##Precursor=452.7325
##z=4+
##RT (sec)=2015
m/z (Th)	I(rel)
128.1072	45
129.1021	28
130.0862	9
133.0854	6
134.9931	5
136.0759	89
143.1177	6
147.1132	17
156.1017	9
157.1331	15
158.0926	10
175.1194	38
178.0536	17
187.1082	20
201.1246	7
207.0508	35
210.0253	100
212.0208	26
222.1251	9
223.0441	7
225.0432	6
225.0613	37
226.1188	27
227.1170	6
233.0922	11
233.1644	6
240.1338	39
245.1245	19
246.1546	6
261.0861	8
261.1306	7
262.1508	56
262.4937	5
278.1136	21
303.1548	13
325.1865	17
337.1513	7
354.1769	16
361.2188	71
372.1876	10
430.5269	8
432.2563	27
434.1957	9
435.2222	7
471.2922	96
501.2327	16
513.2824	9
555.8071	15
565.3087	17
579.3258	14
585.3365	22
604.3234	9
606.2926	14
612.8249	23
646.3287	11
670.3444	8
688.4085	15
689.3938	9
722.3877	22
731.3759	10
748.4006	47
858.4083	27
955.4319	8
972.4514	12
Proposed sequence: EKNPDNFRLDFAVSR (0.99)
Molecular formula: C79H122N24O25; Calculated monoisotopic mass: 1806.9013 Da; Precursor error: -0.2 ppm; Observed mass: 1806.901 Da; Order not shown by the fragments: E1-N3, F7-D10
Peaks accounted for: 158.0926 y1-NH3; 175.1194 y1; 226.1188 b4-H2O++; 240.1338 b2-H2O; 245.1245 y2-NH3; 262.1508 y2; 354.1769 b3-H2O; 361.2188 y3; 372.1876 b3; 432.2563 y4; 555.8071 y9++; 579.3258 y5; 606.2926 b10-H2O++; 612.8249 y10++; 670.3444 y11++

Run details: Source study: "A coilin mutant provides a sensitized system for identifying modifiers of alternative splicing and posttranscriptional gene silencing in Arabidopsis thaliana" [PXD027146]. Sample origin: Arabidopsis thaliana. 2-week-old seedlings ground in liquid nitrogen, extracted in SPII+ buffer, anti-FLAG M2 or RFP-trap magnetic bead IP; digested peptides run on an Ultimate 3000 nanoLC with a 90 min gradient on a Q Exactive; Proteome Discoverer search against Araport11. The sample: strain: Col-0; material: seedlings; time: 2 weeks old. The digestion used trypsin. Instrument and fragmentation method: Q Exactive, HCD.